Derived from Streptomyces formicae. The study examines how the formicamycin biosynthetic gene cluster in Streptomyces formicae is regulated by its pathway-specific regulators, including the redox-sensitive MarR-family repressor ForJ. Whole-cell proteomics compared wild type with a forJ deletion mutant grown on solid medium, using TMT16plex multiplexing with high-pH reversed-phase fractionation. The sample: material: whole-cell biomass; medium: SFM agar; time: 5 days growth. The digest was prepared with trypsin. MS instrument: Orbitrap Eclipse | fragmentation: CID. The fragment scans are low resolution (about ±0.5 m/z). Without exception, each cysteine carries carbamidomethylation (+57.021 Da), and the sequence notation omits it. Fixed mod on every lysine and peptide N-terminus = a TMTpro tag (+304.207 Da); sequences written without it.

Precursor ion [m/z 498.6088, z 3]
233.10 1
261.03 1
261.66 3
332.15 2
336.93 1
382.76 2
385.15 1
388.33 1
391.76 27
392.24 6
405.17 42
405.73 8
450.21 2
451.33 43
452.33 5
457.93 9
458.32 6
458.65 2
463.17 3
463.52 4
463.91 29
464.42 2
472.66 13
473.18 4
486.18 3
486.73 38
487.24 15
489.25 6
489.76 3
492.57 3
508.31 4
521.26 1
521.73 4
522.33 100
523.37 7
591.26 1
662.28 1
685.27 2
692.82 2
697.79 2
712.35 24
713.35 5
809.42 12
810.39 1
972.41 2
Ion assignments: 451.33 y1, 522.33 y2, 261.66 y2++, 391.76 y4++, 712.35 b3, 809.42 b4, 405.17 b4++, 972.41 b5, 486.73 b5++, 452.33 y1 iso1, 523.37 y2 iso1, 713.35 b3 iso1, 810.39 b4 iso1
Interpretation: EYDPYAK (very strong)
Mods: only the fixed ones
Mass error: -0.9 ppm
Bond coverage: 4 of 6
Precursor neutral mass: 1492.805 Da
Order not fixed by the main ion series: E1-D3